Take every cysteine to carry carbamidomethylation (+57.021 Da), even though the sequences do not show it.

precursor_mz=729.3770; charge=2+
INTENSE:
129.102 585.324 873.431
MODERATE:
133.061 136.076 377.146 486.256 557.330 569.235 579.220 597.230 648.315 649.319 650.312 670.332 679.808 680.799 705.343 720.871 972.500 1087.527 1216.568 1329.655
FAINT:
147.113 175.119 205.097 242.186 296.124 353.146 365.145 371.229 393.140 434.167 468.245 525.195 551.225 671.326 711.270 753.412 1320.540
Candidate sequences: {"KIEDVPAPSTSADK": "very high, 99%"}
PTMs: none; Molecular formula: C62H104N16O24; Matched intensity: 54%; Bonds covered: 7 of 13; Precursor neutral mass: 1456.739 Da; Order not fixed by the main ion series: P6-A7, P8-D13
What each peak is: 873.43: y9, 129.10: y1-H2O, 585.32: b5, 1216.57: y12, 486.26: b4, 705.34: y7, 972.50: y10, 1087.53: y11, 720.87: precursor-NH3^2+, 1329.66: y13, 557.33: a5, 242.19: b2, 147.11: y1, 753.41: b7, 371.23: b3, 468.25: b4-H2O

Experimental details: The origin of the sample is Homo sapiens. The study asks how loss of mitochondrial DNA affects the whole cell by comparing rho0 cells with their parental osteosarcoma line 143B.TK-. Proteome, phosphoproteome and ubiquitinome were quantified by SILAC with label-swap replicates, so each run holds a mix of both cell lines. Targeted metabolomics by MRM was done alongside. Fragmentation method: HCD.